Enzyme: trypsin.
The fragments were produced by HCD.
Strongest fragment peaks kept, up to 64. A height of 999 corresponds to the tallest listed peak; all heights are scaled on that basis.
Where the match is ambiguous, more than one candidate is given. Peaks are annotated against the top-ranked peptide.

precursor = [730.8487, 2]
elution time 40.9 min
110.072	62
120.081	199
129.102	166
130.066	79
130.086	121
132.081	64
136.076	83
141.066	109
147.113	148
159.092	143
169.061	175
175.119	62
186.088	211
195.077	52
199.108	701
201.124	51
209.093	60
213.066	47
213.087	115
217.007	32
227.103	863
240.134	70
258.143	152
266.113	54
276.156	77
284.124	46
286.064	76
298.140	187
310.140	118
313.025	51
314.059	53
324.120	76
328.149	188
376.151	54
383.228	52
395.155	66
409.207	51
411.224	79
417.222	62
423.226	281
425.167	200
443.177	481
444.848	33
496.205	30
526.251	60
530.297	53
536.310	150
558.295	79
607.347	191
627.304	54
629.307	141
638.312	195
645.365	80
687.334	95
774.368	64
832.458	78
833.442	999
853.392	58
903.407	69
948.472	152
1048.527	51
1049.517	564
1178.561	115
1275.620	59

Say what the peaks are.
[(147.11, "y1 +K"), (276.16, "y2 +Q(deam)"), (423.23, "y3 +F"), (536.31, "y4 +L"), (607.35, "y5 +A"), (833.44, "y7 +PE"), (417.22, "y7^2"), (948.47, "y8 +D"), (1049.52, "y9 +T"), (1178.56, "y10 +E"), (1275.62, "y11 +P"), (638.31, "y11^2"), (186.09, "b2 +AN"), (129.10, "y1-18"), (130.09, "y1-17"), (258.14, "y2-18"), (629.31, "y11-18^2"), (169.06, "b2-17"), (266.11, "b3-17"), (395.16, "b4-17"), (496.21, "b5-17"), (199.11, "int PE-28"), (209.09, "int PE-18"), (213.09, "int DP"), (227.10, "int PE"), (298.14, "int PEA"), (310.14, "int PET-18"), (328.15, "int PET"), (411.22, "int PEAL"), (443.18, "int PETD"), (558.30, "int PEALF"), (687.33, "int PEALFQ(deam)"), (120.08, "imm(F)")]

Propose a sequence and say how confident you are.
ANPETDPEALFQ(deam)K
P(correct): 99%

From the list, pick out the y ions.
y1, y2, y3, y4, y5, y7, y8, y9, y10 and y11.

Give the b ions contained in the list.
b2.

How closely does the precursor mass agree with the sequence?
The error is -0.2 ppm relative to the theoretical m/z of 730.8488.